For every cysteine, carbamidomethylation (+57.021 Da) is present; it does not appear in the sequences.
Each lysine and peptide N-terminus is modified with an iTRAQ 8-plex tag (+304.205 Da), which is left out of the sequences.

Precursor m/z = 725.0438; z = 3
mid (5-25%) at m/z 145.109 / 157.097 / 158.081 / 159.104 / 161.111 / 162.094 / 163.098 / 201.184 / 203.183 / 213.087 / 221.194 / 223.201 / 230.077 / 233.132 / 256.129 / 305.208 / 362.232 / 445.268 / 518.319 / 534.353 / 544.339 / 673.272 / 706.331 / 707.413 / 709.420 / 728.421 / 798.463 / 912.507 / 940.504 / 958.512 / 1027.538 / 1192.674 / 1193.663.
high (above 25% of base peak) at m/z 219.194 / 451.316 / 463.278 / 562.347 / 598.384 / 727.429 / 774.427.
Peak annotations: 451.316 y1 +K, 598.384 y2 +F, 727.429 y3 +E, 798.463 y4 +A, 912.507 y5 +N, 1027.538 y6 +D, 362.232 b1 +G, 463.278 b2 +T, 562.347 b3 +V, 774.427 b5 +PD, 958.512 b7 +PS, 709.420 y3-H2O, 445.268 b2-H2O, 544.339 b3-H2O, 940.504 b7-H2O, 534.353 a3, 213.087 int PD, 230.077 int DN
Sequence: GTVPDPSSTDNAEFK
Confidence: almost certain, 99%
PTMs: only the fixed ones; Molecular formula: C80[13C]14H149N23[15N]2O33; Precursor error: -3.0 ppm; Share of listed intensity explained: 67%; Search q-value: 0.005; Neutral mass: 2172.110 Da; Termini: one end was not made by the enzyme

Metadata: Species of origin: Phaeodactylum tricornutum. Proteins were proteolysed with trypsin. Acquisition was done on LTQ Orbitrap Velos.